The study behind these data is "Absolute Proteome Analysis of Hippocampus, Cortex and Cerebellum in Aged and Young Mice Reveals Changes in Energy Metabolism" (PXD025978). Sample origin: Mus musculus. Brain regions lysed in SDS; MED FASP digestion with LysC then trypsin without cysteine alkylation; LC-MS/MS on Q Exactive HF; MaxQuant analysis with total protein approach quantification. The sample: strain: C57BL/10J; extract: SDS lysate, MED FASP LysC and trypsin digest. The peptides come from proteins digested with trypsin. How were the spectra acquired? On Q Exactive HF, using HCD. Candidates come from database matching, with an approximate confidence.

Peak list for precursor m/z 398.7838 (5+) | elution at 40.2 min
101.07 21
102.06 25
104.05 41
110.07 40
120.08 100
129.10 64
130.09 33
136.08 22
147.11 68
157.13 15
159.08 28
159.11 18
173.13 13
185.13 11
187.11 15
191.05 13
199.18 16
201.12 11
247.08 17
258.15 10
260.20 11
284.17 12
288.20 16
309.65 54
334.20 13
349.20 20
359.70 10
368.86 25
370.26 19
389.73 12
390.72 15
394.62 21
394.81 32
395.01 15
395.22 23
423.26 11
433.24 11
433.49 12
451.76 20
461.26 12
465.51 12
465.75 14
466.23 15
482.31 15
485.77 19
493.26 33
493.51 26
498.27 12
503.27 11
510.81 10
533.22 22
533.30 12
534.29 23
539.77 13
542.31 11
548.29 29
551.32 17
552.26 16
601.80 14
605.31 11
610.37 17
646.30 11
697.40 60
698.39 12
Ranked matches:
1. MDAEFGHDSGFEVRHQK	90%
Molecular formula: C85H124N26O28S
Calculated mass: 1988.8799 Da
Precursor error: +1.4 ppm
Matched intensity: 33%
Bonds covered: 5 of 16
Protein match: Amyloid-beta precursor protein (App, P12023)
Taxon: Mus musculus
Residues whose order the peaks leave open: M1-D2, A3-F5, G6-H7, D8-E12, V13-Q16
Labelled peaks: 120.08 = immonium F, 147.11 = y(1), 129.10 = y(1)-H2O, 104.05 = immonium M, 110.07 = immonium H, 130.09 = y(1)-NH3, 102.06 = immonium E, 101.07 = immonium Q, 247.08 = b(2), 466.23 = y(12)+++, 601.80 = y(10)++, 334.20 = y(5)++, 258.15 = y(2)-NH3